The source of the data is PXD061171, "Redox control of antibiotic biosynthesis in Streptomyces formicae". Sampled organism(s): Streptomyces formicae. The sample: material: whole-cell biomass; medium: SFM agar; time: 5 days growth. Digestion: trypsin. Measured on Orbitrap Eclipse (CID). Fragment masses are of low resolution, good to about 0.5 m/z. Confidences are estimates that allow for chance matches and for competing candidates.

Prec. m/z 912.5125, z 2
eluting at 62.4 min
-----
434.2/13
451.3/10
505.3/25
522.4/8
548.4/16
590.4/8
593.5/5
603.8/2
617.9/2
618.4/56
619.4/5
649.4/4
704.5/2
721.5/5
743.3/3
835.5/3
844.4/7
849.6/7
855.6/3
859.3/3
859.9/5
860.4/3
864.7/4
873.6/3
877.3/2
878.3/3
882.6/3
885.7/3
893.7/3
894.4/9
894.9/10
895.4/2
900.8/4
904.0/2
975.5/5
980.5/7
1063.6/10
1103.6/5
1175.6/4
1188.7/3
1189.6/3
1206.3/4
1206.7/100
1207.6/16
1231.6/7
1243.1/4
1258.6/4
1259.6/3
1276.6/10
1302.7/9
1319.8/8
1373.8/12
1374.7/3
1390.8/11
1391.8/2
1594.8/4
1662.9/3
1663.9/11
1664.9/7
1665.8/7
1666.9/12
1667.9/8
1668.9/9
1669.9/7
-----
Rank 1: (tmtpro)-EAIPEMQQAAK(tmtpro)
Assignment confidence: 99%
PTMs: a TMTpro tag on the N-terminus and a TMTpro tag on K11
Elemental formula: C67[13C]14H136N16[15N]4O24S
Calculated monoisotopic mass: 1823.0108 Da
Precursor error: -0.2 ppm
Share of listed intensity explained: 63%
Cleavages seen: 9 of 10
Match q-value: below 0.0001
Protein: Tellurium resistance protein (KY5_6287, A0A291QIN6)
Explained peaks: 434.2 [b1+], 451.3 [y1+], 505.3 [b2+], 522.4 [y2+], 590.4 [a3+], 593.5 [y3+], 603.8 [y8++], 618.4 [b3+], 619.4 [b3+ 13C], 704.5 [y4-NH3+], 721.5 [y4+], 844.4 [b5+], 849.6 [y5+], 975.5 [b6+], 980.5 [y6+], 1103.6 [b7+], 1188.7 [y8-H2O+], 1189.6 [y8-NH3+], 1206.7 [y8+], 1207.6 [y8+ 13C], 1231.6 [b8+], 1302.7 [b9+], 1319.8 [y9+], 1373.8 [b10+], 1374.7 [b10+ 13C], 1390.8 [y10+], 1391.8 [y10+ 13C]